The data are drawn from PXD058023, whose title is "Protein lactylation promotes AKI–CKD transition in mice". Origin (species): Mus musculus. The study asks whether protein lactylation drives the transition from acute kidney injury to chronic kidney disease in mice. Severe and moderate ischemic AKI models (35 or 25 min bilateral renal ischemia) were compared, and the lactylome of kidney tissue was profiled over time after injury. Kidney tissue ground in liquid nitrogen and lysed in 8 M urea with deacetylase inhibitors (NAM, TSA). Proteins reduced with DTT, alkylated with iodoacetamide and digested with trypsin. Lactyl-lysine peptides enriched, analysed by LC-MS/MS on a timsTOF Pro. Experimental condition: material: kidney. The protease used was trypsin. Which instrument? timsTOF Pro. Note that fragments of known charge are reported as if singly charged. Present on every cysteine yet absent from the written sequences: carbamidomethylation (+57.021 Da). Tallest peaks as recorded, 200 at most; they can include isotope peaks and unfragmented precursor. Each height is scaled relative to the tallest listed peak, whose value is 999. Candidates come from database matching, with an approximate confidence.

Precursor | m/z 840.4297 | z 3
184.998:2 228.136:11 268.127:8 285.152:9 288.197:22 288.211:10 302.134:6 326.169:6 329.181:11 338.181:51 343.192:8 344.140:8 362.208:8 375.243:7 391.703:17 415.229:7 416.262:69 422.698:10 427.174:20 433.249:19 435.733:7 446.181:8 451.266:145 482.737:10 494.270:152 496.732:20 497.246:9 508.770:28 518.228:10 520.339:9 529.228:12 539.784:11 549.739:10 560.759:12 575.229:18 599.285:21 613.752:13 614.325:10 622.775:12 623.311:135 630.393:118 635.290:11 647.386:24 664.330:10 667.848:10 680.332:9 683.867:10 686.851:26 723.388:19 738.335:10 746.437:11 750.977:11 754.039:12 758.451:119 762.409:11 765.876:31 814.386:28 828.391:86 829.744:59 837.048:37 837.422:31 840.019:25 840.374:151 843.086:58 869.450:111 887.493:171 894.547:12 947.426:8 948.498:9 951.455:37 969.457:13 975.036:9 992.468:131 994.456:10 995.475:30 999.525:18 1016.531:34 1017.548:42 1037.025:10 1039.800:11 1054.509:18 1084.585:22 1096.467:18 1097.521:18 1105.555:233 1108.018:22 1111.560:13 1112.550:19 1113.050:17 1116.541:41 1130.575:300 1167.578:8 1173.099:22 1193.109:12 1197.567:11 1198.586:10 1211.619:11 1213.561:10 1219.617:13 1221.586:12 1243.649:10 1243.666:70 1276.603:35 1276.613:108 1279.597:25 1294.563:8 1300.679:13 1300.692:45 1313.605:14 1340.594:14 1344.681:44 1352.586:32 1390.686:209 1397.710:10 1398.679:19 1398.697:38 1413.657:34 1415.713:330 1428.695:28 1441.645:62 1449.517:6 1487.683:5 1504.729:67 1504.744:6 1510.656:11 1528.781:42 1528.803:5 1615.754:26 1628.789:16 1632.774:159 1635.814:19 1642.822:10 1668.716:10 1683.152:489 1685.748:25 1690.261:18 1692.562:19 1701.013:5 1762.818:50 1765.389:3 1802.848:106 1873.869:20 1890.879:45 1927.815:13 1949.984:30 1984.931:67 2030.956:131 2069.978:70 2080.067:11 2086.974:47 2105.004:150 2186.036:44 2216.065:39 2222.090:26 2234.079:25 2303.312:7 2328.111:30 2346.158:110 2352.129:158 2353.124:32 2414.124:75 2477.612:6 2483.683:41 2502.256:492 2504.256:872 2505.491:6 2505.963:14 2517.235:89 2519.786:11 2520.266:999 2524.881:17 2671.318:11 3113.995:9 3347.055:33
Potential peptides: {"HSILPVDDDINGLNEEQK(hib)QLR": 0.90}
Modifications: hydroxyisobutyrylation on K18
Elemental formula: C107H175N31O39
Precursor mass error: +0.4 ppm
Backbone bonds with an ion: 17 of 20
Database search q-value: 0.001
Organism: Mus musculus
Neutral mass: 2518.267 Da
Order taken from the database: H1-I3, P5-V6
Annotation:
- 416.262: y3
- 630.393: y4
- 758.451: y5
- 887.493: y6
- 1016.531: y7
- 508.770: y7(2+)
- 1130.575: y8
- 1243.666: y9
- 1300.692: y10
- 1642.822: y13
- 338.181: b3
- 451.266: b4
- 647.386: b6
- 762.409: b7
- 992.468: b9
- 496.732: b9(2+)
- 1105.555: b10
- 1276.613: b12
- 1632.774: b15
- 1116.541: b19(2+)
- 1173.099: b20(2+)
- 435.733: y6-NH3(2+)
- 1397.710: y11-NH3
- 433.249: b4-H2O
- 1615.754: b15-NH3
- 2086.974: b18-NH3
- 1108.018: b19-NH3(2+)
- 2328.111: b20-NH3